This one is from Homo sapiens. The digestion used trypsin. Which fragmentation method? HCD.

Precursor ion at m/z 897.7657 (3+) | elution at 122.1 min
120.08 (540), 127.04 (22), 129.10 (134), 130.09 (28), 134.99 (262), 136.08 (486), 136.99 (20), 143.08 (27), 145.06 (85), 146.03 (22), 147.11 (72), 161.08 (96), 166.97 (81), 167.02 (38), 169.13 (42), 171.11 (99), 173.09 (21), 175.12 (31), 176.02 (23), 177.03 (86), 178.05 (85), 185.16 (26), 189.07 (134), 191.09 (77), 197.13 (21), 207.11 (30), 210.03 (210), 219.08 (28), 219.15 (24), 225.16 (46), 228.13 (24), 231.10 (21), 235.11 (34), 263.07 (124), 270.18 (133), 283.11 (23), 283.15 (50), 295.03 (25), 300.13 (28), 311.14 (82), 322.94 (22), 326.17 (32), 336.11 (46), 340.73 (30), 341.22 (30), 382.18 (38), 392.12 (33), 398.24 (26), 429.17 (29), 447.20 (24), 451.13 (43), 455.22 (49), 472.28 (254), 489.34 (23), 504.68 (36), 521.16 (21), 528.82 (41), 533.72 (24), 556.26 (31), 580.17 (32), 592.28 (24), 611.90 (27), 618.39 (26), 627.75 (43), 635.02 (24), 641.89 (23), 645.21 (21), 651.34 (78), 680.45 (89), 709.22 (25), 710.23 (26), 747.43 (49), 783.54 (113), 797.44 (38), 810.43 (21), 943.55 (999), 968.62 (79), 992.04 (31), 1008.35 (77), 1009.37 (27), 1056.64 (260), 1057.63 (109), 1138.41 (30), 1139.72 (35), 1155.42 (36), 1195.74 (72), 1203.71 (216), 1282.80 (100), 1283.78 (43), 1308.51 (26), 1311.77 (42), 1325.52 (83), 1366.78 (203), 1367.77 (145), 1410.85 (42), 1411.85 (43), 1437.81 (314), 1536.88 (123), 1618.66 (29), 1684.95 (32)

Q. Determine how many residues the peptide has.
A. 23 residues long.

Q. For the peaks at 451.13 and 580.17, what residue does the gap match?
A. The peaks are 129.04 apart, matching glutamate (E) with residue mass 129.04.

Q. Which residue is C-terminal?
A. The residue is lysine (K).

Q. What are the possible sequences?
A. GMM(ox)DEEGNQFVAYFLPVEETLKK
Confidence: fairly high
Alternative assignments: none

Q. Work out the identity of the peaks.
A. 147.11 -> y1 | 489.34 -> y4 | 618.39 -> y5 | 747.43 -> y6 | 943.55 -> y8 | 472.28 -> y8^2 | 1056.64 -> y9 | 528.82 -> y9^2 | 1203.71 -> y10 | 1366.78 -> y11 | 1437.81 -> y12 | 1536.88 -> y13 | 992.04 -> y17^2 | 189.07 -> b2 | 336.11 -> b3 | 451.13 -> b4 | 580.17 -> b5 | 709.22 -> b6 | 1008.35 -> b9 | 1155.42 -> b10 | 1325.52 -> b12 | 129.10 -> y1-18 | 130.09 -> y1-17 | 1138.41 -> b10-17 | 1308.51 -> b12-17 | 161.08 -> a2 | 169.13 -> int. PV-28 | 171.11 -> int. VA | 197.13 -> int. PV | 207.11 -> int. AY-28 | 231.10 -> int. ET | 235.11 -> int. AY | 263.07 -> int. M(ox)D | 283.15 -> int. YF-28 | 300.13 -> int. GNQ | 311.14 -> int. YF | 326.17 -> int. PVE | 382.18 -> int. AYF | 392.12 -> int. M(ox)DE | 447.20 -> int. GNQF | 455.22 -> int. PVEE | 521.16 -> int. M(ox)DEE | 556.26 -> int. PVEET | 120.08 -> imm(F) | 136.08 -> imm(Y)

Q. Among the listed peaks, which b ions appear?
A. b2, b3, b4, b5, b6, b9, b10 and b12.

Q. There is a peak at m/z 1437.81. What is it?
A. m/z 1437.81 is due to y12, that is, the last 12 residues (AYFLPVEETLKK), charge 1+.

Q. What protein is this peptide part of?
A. RNA polymerase II-associated factor 1 homolog (PAF1, Q8N7H5), residues 248 to 270.

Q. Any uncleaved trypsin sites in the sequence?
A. 1; cleavage was missed after K22.